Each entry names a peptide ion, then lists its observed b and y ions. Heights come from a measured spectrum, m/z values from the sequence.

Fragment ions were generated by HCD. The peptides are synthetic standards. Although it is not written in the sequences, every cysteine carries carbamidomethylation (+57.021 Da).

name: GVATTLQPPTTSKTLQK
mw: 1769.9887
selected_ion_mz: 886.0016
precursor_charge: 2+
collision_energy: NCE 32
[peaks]
147.113 9% "y1"
157.097 4% "b2"
228.134 7% "b3"
329.182 6% "b4"
388.255 3% "y3"
430.230 3% "b5"
489.303 2% "y4"
543.314 6% "b6"
550.819 7% "y10^2+"
671.372 4% "b7"
704.430 3% "y6"
805.478 3% "y7"
1003.578 10% "y9"
1100.631 100% "y10"
1228.690 3% "y11"
1341.774 5% "y12"
1442.821 3% "y13"

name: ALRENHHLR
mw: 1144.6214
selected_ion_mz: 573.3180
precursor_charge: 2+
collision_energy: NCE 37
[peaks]
175.119 100% "y1"
185.128 5% "b2"
288.203 26% "y2"
341.230 7% "b3"
425.262 23% "y3"
429.720 24% "b7^2+"
481.257 8% "y7^2+"
486.262 18% "b8^2+"
562.321 8% "y4"
584.315 6% "b5"
676.364 25% "y5"
721.374 55% "b6"
805.406 29% "y6"
858.433 20% "b7"
971.517 17% "b8"

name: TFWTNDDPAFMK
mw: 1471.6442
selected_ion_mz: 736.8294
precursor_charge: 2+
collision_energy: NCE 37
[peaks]
147.113 19% "y1"
249.123 18% "b2"
278.153 24% "y2"
425.222 27% "y3"
435.203 3% "b3"
496.259 7% "y4"
593.312 100% "y5"
708.339 10% "y6"
823.365 7% "y7"
937.408 11% "y8"
1038.456 17% "y9"
1224.535 4% "y10"

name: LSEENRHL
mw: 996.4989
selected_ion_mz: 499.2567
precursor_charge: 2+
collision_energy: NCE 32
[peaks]
132.102 6% "y1"
201.123 16% "b2"
269.161 8% "y2"
334.677 4% "y5^2+"
399.199 11% "y6^2+"
425.262 6% "y3"
433.709 18% "b7^2+"
442.715 72% "y7^2+"
539.305 28% "y4"
668.347 36% "y5"
729.353 7% "b6"
797.390 54% "y6"
866.411 12% "b7"
884.422 100% "y7"

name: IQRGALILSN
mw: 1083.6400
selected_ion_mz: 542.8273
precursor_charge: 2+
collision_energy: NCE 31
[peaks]
133.061 57% "y1"
220.093 84% "y2"
242.150 8% "b2"
320.200 4% "b6^2+"
333.177 17% "y3"
376.742 12% "b7^2+"
398.251 3% "b3"
433.285 3% "b8^2+"
446.261 2% "y4"
476.801 6% "b9^2+"
526.310 7% "b5"
639.394 39% "b6"
752.478 100% "b7"
843.505 3% "y8"
865.562 78% "b8"
952.594 22% "b9"

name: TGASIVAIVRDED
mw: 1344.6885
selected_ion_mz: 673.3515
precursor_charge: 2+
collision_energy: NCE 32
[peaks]
134.045 3% "y1"
159.076 32% "b2"
230.114 23% "b3"
317.146 21% "b4"
430.230 9% "b5"
529.298 4% "b6"
534.215 12% "y4"
600.335 2% "b7"
633.284 26% "y5"
713.419 5% "b8"
746.368 29% "y6"
817.405 89% "y7"
916.473 100% "y8"
968.589 1% "b10"
1029.557 18% "y9"
1116.589 19% "y10"
1187.627 3% "y11"
1244.648 2% "y12"

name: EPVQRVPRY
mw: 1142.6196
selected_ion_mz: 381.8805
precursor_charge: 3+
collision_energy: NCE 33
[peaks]
182.081 8% "y1"
218.121 2% "y3^2+"
338.182 6% "y2"
345.706 30% "y5^2+"
409.735 100% "y6^2+"
435.235 79% "y3"
459.269 90% "y7^2+"
507.796 13% "y8^2+"
534.303 18% "y4"

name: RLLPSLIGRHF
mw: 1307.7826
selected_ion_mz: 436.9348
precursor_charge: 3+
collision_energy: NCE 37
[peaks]
166.086 14% "y1"
240.668 1% "b4^2+"
258.638 2% "y4^2+"
270.192 20% "b2"
303.145 25% "y2"
315.180 7% "y5^2+"
383.277 100% "b3"
459.246 3% "y3"
480.329 2% "b4"
503.830 8% "b9^2+"
516.268 94% "y4"
567.361 79% "b5"
629.352 70% "y5"
680.445 23% "b6"
742.436 14% "y6"
829.468 13% "y7"
850.551 1% "b8"
926.521 2% "y8"

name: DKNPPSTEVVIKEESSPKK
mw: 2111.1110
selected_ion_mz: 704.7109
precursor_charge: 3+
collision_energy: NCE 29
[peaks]
147.113 7% "y1"
244.129 23% "b2"
275.208 2% "y2"
358.172 19% "b3"
372.261 6% "y3"
466.756 2% "y8^2+"
523.298 2% "y9^2+"
546.325 2% "y5"
572.832 1% "y10^2+"
622.366 2% "y11^2+"
639.310 1% "b6"
675.367 2% "y6"
780.928 3% "y14^2+"
804.410 6% "y7"
829.454 18% "y15^2+"
877.980 100% "y16^2+"
932.505 5% "y8"
935.002 17% "y17^2+"
1045.589 4% "y9"
1067.537 2% "b10"
1144.657 2% "y10"
1243.726 1% "y11"